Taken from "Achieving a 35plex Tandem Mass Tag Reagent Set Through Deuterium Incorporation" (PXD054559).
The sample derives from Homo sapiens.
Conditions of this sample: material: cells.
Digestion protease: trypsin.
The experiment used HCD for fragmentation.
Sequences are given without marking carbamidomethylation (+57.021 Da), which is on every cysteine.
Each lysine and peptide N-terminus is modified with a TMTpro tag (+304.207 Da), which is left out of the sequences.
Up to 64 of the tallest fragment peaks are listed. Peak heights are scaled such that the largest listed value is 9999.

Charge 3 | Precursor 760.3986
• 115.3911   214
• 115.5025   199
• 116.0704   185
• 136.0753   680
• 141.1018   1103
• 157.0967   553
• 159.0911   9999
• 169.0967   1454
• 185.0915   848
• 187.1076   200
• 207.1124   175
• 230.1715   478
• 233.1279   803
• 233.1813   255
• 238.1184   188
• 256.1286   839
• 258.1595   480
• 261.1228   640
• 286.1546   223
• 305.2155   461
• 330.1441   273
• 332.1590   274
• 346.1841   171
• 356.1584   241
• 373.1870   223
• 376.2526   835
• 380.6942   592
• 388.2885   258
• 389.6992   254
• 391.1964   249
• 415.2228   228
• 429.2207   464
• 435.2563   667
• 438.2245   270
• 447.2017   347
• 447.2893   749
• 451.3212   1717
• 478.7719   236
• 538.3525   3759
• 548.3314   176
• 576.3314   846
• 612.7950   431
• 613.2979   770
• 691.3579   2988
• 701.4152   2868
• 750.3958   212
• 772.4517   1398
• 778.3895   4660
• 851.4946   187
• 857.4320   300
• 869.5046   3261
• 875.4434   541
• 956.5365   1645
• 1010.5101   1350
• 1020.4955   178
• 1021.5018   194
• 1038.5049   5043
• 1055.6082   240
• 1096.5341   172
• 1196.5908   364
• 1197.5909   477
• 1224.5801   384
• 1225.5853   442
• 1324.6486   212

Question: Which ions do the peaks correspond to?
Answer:
Imm-W 159.09
b7 1038.50
b5 778.39
y2 538.35
y5 869.50
b4 691.36
y3 701.42
y1 451.32
y6 956.54
int(PA) 169.10
y4 772.45
a7 1010.51
int(PA-CO) 141.10
int(SP) 185.09
b3 576.33
int(SPA) 256.13
b1 376.25
int(PY-CO) 233.13
b2 447.29
Imm-Y 136.08
y5++ 435.26
int(PY) 261.12
int(SP-CO) 157.10
b6 875.44
int(WV-CO) 258.16
a8 isotope 1197.59
tag ion 305.22
b8 isotope 1225.59
b8 1224.58
a8 1196.59
int(PYW) 447.20
b6-H2O 857.43
int(PAY) 332.16
y7 1055.61
y6++ 478.77
int(WV) 286.15
int(WVS) 373.19
a5 750.40
int(VS) 187.11
b7-H2O isotope 1021.50
int(SPA-H2O) 238.12
y5-H2O 851.49
b7-H2O 1020.50
a3 548.33

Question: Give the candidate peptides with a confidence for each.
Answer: AAEDSPYWVSPAYSK
Chance of being right: 0.99

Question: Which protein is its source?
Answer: WD repeat-containing protein 70 (WDR70, Q9NW82), residues 612 to 626.

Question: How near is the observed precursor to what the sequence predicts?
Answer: Taking 760.3995 as the calculated m/z, the error equals -1.2 ppm.

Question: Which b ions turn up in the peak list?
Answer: b1, b2, b3, b4, b5, b6, b7 and b8.

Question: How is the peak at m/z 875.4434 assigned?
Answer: You are looking at b6 at m/z 875.4434, which corresponds to the first 6 residues (AAEDSP), charge 1+.